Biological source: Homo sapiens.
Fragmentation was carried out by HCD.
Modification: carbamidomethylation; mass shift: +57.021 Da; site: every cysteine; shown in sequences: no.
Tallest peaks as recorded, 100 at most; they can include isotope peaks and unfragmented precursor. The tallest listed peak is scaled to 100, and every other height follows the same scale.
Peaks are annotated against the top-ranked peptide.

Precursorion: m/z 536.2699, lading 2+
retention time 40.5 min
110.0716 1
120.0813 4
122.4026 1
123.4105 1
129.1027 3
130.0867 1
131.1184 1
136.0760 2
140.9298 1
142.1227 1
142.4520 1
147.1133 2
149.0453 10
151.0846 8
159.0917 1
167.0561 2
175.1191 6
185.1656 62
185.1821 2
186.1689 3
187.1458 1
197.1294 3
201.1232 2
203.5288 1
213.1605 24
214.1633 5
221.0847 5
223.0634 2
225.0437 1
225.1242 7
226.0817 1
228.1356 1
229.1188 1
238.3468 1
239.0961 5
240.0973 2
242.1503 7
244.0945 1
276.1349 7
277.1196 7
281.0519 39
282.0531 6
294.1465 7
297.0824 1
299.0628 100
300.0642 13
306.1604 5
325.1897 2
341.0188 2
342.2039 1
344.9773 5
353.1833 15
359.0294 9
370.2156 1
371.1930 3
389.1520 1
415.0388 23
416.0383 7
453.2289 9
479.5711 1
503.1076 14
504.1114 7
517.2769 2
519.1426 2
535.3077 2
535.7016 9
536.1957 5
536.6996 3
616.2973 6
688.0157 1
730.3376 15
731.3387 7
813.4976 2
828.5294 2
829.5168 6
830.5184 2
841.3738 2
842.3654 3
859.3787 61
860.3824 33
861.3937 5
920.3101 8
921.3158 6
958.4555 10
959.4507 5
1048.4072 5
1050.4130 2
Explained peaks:
mz,ion
120.0813,imm(F)
136.0760,imm(Y)
175.1191,y1
185.1656,a2
186.1689,a2 iso1
213.1605,b2
214.1633,b2 iso1
306.1604,y2
342.2039,b3
453.2289,y3
616.2973,y4
730.3376,y5
731.3387,y5 iso1
841.3738,y6-18
859.3787,y6
860.3824,y6 iso1
958.4555,y7
959.4507,y7 iso1
Match: IVENYFMR
Conf.: confident
Theoretical neutral mass: 1070.5219 Da | Error: +3.1 ppm | Matched intensity: 39% | Backbone bonds with an ion: 7 of 7 | Species: Homo sapiens